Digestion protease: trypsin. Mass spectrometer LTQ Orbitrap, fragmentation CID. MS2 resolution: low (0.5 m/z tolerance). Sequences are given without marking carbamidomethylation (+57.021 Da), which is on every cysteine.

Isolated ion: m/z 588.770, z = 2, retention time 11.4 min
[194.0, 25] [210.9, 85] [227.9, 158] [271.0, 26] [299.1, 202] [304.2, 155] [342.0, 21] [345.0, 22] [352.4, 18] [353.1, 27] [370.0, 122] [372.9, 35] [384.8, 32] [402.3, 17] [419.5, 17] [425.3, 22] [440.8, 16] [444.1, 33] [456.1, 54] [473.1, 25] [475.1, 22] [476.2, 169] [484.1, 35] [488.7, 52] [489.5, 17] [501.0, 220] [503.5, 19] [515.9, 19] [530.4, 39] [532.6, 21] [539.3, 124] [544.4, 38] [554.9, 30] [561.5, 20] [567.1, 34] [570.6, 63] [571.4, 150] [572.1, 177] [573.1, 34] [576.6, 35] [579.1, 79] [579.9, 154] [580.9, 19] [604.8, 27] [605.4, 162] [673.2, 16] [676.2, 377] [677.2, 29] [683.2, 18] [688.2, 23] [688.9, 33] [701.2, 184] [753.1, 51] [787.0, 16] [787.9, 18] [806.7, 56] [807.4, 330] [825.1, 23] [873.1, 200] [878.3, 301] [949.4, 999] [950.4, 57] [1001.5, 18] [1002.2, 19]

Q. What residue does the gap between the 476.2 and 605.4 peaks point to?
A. Gap of 129.2 observed, consistent with residue mass 129.0 for glutamate (E).

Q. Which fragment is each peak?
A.
210.9	b2-NH3
227.9	b2
271.0	a3
299.1	b3
304.2	y2
342.0	a4
353.1	b4-NH3
370.0	b4
475.1	y9++
476.2	y4
484.1	b5-NH3
501.0	b5
539.3	y10++
572.1	b6
573.1	b6 M+1
579.9	parent-H2O++
605.4	y5
676.2	y6
677.2	y6 M+1
701.2	b7
807.4	y7
873.1	b9
878.3	y8
949.4	y9
950.4	y9 M+1

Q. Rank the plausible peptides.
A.
#1 VQAAMAEGDER: 99%

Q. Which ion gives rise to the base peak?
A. What appears at m/z 949.4 is y9, namely the last 9 residues (AAMAEGDER), charge 1+.

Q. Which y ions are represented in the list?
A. y2, y4, y5, y6, y7, y8, y9 and y10.

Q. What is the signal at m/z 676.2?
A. Peak m/z 676.2 -> y6: the last 6 residues (AEGDER), charge 1+.